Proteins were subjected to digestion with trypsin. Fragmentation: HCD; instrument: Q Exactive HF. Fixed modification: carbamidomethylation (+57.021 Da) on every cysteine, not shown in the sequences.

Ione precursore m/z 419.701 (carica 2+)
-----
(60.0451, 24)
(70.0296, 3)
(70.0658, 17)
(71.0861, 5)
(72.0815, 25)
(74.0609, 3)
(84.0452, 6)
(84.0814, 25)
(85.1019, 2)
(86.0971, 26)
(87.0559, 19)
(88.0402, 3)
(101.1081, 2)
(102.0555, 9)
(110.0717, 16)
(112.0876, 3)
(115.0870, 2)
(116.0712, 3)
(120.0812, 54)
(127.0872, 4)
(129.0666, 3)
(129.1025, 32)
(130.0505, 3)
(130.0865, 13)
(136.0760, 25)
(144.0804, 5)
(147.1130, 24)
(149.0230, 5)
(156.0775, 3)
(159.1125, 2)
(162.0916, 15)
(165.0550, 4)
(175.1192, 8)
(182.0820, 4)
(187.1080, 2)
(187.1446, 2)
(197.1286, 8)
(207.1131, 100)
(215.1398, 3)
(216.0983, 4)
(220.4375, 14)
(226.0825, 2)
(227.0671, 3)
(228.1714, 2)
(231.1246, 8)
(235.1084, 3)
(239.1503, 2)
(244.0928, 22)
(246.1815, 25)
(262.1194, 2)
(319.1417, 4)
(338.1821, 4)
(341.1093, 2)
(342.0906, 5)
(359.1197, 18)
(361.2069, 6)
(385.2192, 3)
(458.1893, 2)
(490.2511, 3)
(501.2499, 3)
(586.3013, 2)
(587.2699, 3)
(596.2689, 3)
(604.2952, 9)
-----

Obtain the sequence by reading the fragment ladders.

Neutral precursor mass: 837.387 Da, from m/z 419.701 at charge 2+.

y-ion series, C-terminus onward, starting at 19.018 (water plus a proton):
y1 147.1130: +128.0952 = K
y2 246.1815: +99.0685 = V
y3 361.2069: +115.0254 = D
y4 490.2511: +129.0442 = E
y5 604.2952: +114.0441 = N
Last y ion to MH+: 234.10 = tentatively A + Y, or F + S, or H + P, order unknown

Result: <gap 234.10>NEDVK, incomplete where a mass is shown.

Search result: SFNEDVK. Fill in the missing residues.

234.10 Da is SF, whose residues add up to 234.100.
Its calculated mass is 837.387 Da, and the precursor gives 837.387.

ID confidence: firm, 98%
Annotated peaks:
  207.1131 a2
  120.0812 imm(F)
  129.1025 y1-H2O
  72.0815 imm(V)
  84.0814 imm(K-NH3)
  246.1815 y2
  147.1130 y1
  60.0451 a1
  244.0928 internal NE
  87.0559 imm(N)
  359.1197 internal NED
  130.0865 y1-NH3
  102.0555 imm(E)
  604.2952 y5
  84.0452 imm(E-H2O)
  361.2069 y3
  216.0983 internal NE-CO
  88.0402 imm(D)
  490.2511 y4
  235.1084 b2
  587.2699 y5-NH3
  262.1194 internal FN
  226.0825 internal NE-H2O
  228.1714 y2-H2O
  458.1893 internal NEDV
  101.1081 imm(K)
  341.1093 internal NED-H2O